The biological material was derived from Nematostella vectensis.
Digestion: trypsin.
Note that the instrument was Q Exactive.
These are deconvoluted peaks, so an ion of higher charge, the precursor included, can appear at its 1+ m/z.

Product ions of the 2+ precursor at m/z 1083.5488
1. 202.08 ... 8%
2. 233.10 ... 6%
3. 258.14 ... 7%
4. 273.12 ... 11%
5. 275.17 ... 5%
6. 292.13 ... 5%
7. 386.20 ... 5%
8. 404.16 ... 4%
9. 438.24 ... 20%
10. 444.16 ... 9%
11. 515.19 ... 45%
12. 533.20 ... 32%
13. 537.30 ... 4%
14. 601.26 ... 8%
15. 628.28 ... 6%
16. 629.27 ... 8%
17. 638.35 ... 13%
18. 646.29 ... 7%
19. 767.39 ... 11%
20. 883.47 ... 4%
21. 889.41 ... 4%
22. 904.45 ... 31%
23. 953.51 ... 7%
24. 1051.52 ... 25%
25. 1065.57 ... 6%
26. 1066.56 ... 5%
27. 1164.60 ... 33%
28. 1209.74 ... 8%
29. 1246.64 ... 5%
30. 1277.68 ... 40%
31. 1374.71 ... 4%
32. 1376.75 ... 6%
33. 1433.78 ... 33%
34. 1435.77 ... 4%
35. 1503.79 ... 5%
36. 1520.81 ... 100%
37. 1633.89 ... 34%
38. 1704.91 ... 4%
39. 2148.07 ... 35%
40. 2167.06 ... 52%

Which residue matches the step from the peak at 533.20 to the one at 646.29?
A gap of 113.09 fits leucine or isoleucine (L/I), residue mass 113.08.

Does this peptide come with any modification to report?
No, there is none to report.

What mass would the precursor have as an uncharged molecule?
2165.083 Da, obtained as 2 × (m/z − 1.00728).

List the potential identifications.
EMSNAISGVILFHETVYQK, probability 0.99

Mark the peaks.
y13 (1520.81), b5-H2O (515.19), y10 (1277.68), y14 (1633.89), y12 (1433.78), y9 (1164.60), b5 (533.20), y7 (904.45), y8 (1051.52), y3 (438.24), y5 (638.35), internal SNA (273.12), y6 (767.39), b4-H2O (444.16), internal SN (202.08), y2-NH3 (258.14), y17++ (953.51), b6 (646.29), b6-H2O (628.28), y11 (1376.75), a2 (233.10), y13-NH3 (1503.79), y2 (275.17), internal SNAI (386.20), internal YQ (292.13), y4 (537.30), internal MSNA (404.16), b9 (889.41)

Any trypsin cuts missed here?
No site was missed.